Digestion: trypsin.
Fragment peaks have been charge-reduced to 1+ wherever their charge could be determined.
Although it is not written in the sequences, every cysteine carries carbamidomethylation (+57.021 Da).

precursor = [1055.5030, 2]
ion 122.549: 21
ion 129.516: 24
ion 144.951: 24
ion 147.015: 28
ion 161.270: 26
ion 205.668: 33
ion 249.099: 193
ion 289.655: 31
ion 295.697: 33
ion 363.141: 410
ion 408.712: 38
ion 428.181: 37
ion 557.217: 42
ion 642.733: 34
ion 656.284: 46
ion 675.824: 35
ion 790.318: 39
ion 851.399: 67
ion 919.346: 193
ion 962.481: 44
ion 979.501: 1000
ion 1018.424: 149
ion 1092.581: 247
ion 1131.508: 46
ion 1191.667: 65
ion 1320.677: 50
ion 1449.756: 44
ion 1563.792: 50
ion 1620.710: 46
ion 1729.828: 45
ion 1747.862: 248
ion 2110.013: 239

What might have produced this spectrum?
(-17.03)-QHNPSNEEVIPWETYRK
ID confidence: 99%
Other contenders: none

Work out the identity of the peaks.
y7+ 979.501
y8+ 1092.581
y9+ 1191.667
y10+ 1320.677
y11+ 1449.756
y12+ 1563.792
y14+ 1747.862
b2+ 249.099
b3+ 363.141
b7+ 790.318
b8+ 919.346
b9+ 1018.424
b10+ 1131.508
y7-NH3+ 962.481
y14-H2O+ 1729.828
precursor+ 2110.013
int. PSNE 428.181
int. PSNEE 557.217

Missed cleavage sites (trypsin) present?
1, namely after R16.

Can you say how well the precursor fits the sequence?
Against the calculated m/z of 1055.5031, the error is -0.1 ppm.

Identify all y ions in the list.
y7, y8, y9, y10, y11, y12 and y14.